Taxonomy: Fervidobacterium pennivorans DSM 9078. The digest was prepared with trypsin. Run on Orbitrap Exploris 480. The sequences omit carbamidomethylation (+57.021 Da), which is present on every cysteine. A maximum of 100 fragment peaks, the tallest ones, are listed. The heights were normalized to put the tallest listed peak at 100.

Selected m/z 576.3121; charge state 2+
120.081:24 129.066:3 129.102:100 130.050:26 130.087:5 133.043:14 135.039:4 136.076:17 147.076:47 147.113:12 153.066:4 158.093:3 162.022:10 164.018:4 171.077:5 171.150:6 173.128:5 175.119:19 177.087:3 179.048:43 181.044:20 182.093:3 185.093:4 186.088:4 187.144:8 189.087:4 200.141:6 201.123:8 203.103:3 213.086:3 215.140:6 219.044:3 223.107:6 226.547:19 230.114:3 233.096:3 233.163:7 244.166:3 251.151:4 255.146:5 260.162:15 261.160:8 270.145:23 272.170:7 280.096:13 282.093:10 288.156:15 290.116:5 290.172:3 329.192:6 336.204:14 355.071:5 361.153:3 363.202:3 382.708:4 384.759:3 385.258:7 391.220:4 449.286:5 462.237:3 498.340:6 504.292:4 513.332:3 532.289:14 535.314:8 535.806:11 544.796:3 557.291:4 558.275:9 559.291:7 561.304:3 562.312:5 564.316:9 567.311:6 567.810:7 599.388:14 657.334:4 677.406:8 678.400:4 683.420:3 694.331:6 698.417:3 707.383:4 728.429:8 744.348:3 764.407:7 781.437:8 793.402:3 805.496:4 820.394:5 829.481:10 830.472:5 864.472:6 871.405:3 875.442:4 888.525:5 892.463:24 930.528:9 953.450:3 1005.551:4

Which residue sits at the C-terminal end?
Glutamine (Q).

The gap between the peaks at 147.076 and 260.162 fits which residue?
The distance between the peaks is 113.086, which fits the residue mass of leucine or isoleucine (L/I), 113.084.

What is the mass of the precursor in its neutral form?
Taking the proton mass 1.00728 off the m/z and then multiplying by 2 gives 1150.610 Da.

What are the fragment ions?
ion	m/z
y1	147.076
y2	260.162
y5	559.291
b3	336.204
b4	449.286
b7	707.383
b8	764.407
b8++	382.708
b9	892.463
b10	1005.551
y1-H2O	129.066
y1-NH3	130.050
b9-NH3	875.442
a2	171.150
a9	864.472
prec-H2O++	567.311
prec-H2O++ isotope	567.810

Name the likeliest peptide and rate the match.
VVHIGSNGQIQ, confident, 99%

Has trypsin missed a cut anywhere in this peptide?
Zero missed sites.

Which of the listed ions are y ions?
y1, y2 and y5.

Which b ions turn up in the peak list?
b3, b4, b7, b8, b9 and b10.

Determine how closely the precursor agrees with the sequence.
Theory gives m/z 576.3120; the error is then +0.2 ppm.